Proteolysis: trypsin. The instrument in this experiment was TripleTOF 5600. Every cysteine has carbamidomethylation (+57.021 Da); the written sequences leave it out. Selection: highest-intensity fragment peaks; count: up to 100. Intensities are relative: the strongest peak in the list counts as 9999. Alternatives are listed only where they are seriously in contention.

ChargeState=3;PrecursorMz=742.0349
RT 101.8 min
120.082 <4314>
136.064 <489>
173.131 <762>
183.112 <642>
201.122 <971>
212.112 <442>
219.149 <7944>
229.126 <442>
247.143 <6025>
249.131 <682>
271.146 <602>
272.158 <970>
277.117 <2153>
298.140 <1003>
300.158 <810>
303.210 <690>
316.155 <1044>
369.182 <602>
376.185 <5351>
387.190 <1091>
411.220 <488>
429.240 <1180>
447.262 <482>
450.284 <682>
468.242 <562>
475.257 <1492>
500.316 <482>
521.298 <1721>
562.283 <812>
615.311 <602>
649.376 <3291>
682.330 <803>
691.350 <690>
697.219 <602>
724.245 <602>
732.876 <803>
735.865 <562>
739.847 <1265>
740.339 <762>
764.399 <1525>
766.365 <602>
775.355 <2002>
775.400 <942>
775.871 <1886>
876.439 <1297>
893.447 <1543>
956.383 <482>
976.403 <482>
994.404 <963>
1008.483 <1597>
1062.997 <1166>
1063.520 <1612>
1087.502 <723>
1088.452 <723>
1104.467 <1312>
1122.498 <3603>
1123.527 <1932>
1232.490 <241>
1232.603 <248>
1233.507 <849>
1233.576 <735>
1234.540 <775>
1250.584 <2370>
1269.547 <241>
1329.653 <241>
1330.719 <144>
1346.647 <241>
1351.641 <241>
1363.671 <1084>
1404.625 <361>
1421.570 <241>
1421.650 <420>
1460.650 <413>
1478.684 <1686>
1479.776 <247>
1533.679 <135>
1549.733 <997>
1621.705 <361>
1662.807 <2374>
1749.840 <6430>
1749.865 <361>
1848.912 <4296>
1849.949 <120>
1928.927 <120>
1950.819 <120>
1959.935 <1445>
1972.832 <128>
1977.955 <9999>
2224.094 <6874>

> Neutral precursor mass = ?
The m/z less the proton mass (1.00728), all multiplied by 3, is 2223.083 Da.

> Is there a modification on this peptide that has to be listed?
No reportable modification.

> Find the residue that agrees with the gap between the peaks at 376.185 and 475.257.
It works out to 99.072, which fits valine (V) (residue mass 99.068).

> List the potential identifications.
1) VFEVSLADLQNDEDQAFRK 99%

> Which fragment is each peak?
- y17, 1977.955
- a2, 219.149
- precursor, 2224.094
- y15, 1749.840
- b2, 247.143
- b3, 376.185
- immonium F, 120.082
- y16, 1848.912
- y9, 1122.498
- y5, 649.376
- y14, 1662.807
- y10, 1250.584
- int FE, 277.117
- y13(2+), 775.355
- y12, 1478.684
- y8, 1008.483
- y7, 893.447
- y6, 764.399
- b4, 475.257
- y17-H2O, 1959.935
- y12(2+), 739.847
- y18(2+), 1062.997
- int SLAD, 387.190
- y11, 1363.671
- y13, 1549.733
- int SL, 201.122
- int SLA, 272.158
- b5, 562.283
- int LAD, 300.158
- y11(2+), 682.330
- y2, 303.210
- y3, 450.284
- int SL-H2O, 183.112
- y13-H2O(2+), 766.365
- a4, 447.262
- y12-H2O, 1460.650
- y11-NH3, 1346.647

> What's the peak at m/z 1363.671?
m/z: 1363.671 | Ion: y11 | Description: the last 11 residues (LQNDEDQAFRK), charge 1+

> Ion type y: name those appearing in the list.
y2, y3, y5, y6, y7, y8, y9, y10, y11, y12, y13, y14, y15, y16, y17 and y18.

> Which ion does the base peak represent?
m/z 1977.955 is assigned as y17, that is, the last 17 residues (EVSLADLQNDEDQAFRK), charge 1+.